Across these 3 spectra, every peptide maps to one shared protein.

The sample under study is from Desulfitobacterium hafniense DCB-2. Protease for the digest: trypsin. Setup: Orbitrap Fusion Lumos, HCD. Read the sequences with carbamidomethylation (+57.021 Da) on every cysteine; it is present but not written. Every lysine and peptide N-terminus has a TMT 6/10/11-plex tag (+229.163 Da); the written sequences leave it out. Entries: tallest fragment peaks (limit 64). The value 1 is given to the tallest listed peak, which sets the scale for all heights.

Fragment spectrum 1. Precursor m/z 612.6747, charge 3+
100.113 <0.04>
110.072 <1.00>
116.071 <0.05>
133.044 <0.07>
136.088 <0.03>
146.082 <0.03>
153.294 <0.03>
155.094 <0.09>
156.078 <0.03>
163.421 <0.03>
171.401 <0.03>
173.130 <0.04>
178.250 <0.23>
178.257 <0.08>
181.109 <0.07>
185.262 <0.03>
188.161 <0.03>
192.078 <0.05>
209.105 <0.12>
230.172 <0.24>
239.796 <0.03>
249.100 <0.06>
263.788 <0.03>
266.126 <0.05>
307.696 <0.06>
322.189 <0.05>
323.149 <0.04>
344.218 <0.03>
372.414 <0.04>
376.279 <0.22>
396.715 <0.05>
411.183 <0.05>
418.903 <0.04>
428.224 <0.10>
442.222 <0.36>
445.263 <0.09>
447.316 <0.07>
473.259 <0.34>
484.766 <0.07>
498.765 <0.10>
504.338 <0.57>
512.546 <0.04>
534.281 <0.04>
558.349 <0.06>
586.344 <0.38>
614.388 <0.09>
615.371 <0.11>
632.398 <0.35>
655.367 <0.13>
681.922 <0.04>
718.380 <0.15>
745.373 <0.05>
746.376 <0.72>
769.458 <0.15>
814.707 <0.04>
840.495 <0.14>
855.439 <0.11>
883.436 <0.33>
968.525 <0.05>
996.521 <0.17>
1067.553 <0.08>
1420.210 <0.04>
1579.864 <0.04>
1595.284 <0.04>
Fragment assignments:
376.279: y1+
447.316: y2+
504.338: y3+
632.398: y4+
769.458: y5+
840.495: y6+
344.218: b1+
473.259: b2+
586.344: b3+
746.376: b4+
883.436: b5+
442.222: b5++
996.521: b6+
498.765: b6++
1067.553: b7+
534.281: b7++
614.388: y4-H2O+
615.371: y4-NH3+
445.263: a2+
558.349: a3+
718.380: a4+
855.439: a5+
968.525: a6+
181.109: int(AH-CO)
209.105: int(AH)
266.126: int(HQ)
322.189: int(HLA)
323.149: int(HQG)
411.183: int(ICH)
110.072: imm H
133.044: imm C(cam)
230.172: intact tag
Peptide: NEICHLAHQGAK
Estimated confidence: 99%

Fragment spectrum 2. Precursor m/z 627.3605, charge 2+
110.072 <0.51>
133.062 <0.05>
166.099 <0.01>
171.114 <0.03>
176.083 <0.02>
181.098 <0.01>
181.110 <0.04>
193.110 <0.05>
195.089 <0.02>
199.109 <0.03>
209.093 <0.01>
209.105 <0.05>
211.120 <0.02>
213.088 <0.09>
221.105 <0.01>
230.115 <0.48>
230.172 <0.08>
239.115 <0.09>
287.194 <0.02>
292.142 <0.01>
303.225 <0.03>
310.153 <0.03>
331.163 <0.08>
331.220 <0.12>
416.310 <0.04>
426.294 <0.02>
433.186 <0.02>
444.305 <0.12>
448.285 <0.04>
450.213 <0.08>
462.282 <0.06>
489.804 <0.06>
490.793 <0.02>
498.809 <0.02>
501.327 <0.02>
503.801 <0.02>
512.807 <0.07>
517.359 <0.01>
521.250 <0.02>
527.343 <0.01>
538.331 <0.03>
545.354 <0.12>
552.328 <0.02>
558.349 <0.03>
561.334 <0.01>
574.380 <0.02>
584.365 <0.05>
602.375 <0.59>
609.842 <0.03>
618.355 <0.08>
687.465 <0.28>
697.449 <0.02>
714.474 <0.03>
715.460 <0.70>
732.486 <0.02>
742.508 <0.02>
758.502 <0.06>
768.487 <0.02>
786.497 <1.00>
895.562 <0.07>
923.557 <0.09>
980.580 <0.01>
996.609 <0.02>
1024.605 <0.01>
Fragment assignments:
133.062: y1+
230.115: y2+
331.163: y3+
331.220: b1+
444.305: b2+
545.354: b3+
602.375: b4+
715.460: b5+
786.497: b6+
923.557: b7+
462.282: b7++
1024.605: b8+
512.807: b8++
561.334: b9++
213.088: y2-NH3+
450.213: y4-H2O+
521.250: y5-H2O+
426.294: b2-H2O+
527.343: b3-H2O+
584.365: b4-H2O+
697.449: b5-H2O+
768.487: b6-H2O+
503.801: b8-H2O++
552.328: b9-H2O++
303.225: a1+
416.310: a2+
517.359: a3+
574.380: a4+
687.465: a5+
758.502: a6+
895.562: a7+
996.609: a8+
618.355: p-H2O++
171.114: int(GI)
181.098: int(TP-H2O)
181.110: int(AH-CO)
199.109: int(TP)
209.105: int(AH)
211.120: int(HT-CO)
221.105: int(HT-H2O)
239.115: int(HT)
292.142: int(AHT-H2O)
310.153: int(AHT)
110.072: imm H
230.172: intact tag
Peptide: TITGIAHTPN
Estimated confidence: 99%

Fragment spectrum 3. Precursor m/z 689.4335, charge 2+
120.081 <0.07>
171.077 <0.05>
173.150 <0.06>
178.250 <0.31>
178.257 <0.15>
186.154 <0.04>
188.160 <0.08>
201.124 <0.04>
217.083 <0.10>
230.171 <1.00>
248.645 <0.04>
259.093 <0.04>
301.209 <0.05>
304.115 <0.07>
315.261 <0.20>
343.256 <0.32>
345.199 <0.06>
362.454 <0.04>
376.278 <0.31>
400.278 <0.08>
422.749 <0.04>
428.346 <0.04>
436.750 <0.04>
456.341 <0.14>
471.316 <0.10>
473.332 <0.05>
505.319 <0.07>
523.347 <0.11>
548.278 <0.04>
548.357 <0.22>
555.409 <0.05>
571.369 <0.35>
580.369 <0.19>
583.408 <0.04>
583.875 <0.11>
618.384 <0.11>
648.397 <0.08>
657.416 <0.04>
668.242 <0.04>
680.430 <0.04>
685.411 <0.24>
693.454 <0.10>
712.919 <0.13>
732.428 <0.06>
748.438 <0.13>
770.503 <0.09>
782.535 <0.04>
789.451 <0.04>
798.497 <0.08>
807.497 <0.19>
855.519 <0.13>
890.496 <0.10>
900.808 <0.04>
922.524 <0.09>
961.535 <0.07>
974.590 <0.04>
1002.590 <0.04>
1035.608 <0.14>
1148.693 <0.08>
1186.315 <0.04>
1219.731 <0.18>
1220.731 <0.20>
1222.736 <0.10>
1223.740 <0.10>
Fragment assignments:
376.278: y1+
523.347: y2+
580.369: y3+
693.454: y4+
807.497: y5+
922.524: y6+
1035.608: y7+
343.256: b1+
456.341: b2+
571.369: b3+
685.411: b4+
798.497: b5+
855.519: b6+
1002.590: b7+
315.261: a1+
428.346: a2+
657.416: a4+
770.503: a5+
974.590: a7+
680.430: p-H2O++
120.081: imm F
230.171: intact tag
Peptide: ILDNLGFK
Estimated confidence: 99%

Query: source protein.
Aspartokinase (Dhaf_3659, B8FQY9).

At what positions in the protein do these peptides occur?
NEICHLAHQGAK (203-214), TITGIAHTPN (263-272), ILDNLGFK (329-336).

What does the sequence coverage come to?
Residues covered: 30; residues in the protein: 409; coverage: 7%.